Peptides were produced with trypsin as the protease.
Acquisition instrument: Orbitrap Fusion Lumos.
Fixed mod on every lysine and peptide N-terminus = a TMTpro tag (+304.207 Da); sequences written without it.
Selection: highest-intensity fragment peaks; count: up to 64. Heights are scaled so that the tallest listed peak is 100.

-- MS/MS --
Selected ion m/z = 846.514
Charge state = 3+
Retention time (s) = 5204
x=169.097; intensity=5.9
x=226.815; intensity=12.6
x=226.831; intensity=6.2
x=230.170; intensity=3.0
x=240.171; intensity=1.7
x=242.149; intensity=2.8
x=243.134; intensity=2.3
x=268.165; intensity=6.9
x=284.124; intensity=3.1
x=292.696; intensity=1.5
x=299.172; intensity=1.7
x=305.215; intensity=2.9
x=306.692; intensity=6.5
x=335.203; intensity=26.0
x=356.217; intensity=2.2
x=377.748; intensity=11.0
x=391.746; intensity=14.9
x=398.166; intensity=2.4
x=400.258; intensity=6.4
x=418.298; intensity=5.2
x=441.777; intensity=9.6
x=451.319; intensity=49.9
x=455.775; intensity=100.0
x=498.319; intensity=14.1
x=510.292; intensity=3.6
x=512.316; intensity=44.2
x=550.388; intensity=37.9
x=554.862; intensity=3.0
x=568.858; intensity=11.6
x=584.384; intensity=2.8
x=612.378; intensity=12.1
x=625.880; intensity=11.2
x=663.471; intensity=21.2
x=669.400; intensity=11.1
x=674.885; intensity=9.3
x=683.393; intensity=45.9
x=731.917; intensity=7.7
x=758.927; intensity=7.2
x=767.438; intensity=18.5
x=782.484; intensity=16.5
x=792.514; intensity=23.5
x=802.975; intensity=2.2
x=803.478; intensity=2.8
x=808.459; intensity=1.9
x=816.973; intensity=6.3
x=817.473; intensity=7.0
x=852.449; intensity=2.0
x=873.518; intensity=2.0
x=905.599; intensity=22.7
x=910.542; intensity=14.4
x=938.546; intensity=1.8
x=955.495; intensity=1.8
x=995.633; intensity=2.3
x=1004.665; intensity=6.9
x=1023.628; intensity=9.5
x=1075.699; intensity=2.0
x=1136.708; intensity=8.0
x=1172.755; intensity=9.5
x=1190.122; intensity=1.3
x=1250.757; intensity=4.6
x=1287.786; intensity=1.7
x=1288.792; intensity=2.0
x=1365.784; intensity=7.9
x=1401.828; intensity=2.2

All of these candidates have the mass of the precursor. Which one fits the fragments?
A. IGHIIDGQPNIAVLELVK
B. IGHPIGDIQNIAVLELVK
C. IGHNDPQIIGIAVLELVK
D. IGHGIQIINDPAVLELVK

(D)
Ion types: b and y; matched: 14 for A, 14 for B, 14 for C and 31 for D.

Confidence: very strong, 99%
Assigned peaks: 455.775 [b6++] | 451.319 [y1] | 683.393 [b10++] | 512.316 [b7++] | 550.388 [y2] | 335.203 [b4++] | 792.514 [y4] | 905.599 [y5] | 663.471 [y3] | 767.438 [b12++] | 782.484 [b5] | 391.746 [b5++] | 910.542 [b6] | 612.378 [b3] | 568.858 [b8++] | 625.880 [b9++] | 669.400 [b4] | 1172.755 [y8] | 1023.628 [b7] | 674.885 [b10-NH3++] | 1136.708 [b8] | 1365.784 [b10] | 731.917 [b11++] | 758.927 [b12-NH3++] | 817.473 [b13++ isotope] | 1004.665 [y6] | 268.165 [internal PAV] | 306.692 [b3++] | 816.973 [b13++] | 169.097 [internal PA] | 418.298 [b1] | 1250.757 [b9] | 510.292 [internal PAVLE] | 284.124 [internal DPA] | 305.215 [cleaved tag] | 242.149 [internal IQ] | 584.384 [a3] | 398.166 [internal NDPA] | 995.633 [a7] | 243.134 [internal LE] | 356.217 [internal LEL] | 1401.828 [y10] | 1075.699 [y7] | 873.518 [b14++] | 1288.792 [y9 isotope] | 808.459 [b13-NH3++] | 299.172 [internal GIQ] | 1287.786 [y9]